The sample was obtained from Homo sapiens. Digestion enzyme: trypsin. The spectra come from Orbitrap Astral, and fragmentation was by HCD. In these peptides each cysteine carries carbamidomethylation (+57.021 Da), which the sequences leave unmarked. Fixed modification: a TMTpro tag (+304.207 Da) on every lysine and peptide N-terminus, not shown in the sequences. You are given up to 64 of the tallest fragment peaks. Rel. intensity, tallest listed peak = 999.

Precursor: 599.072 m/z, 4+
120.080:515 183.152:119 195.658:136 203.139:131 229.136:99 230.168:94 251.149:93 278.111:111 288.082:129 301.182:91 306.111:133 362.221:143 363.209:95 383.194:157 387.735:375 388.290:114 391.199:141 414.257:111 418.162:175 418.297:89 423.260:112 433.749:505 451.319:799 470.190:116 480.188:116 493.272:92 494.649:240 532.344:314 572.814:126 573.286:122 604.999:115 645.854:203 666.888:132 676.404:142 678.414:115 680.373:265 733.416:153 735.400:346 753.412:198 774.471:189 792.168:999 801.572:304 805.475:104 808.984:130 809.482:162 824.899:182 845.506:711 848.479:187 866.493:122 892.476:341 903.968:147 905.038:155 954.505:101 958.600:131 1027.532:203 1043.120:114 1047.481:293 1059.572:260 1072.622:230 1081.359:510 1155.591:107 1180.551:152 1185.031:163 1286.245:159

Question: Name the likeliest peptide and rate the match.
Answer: LNLEAINYMAADGDFK
Est. probability: 0.99

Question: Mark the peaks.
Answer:
y1 +K	451.32
y7	1027.53
b1 +L	418.30
b2 +N	532.34
b4 +LE	774.47
b5 +A	845.51
b6 +I	958.60
b7 +N	1072.62
y4-NH3	753.41
DGD internal	288.08
INY internal	391.20
NYMA internal	480.19
Imm-F	120.08

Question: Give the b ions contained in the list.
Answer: b1, b2, b4, b5, b6 and b7.

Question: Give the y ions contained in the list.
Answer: y1 and y7.

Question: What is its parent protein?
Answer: Galectin-1 (LGALS1, P09382), residues 113 to 128.

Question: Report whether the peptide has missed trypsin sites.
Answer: No, none.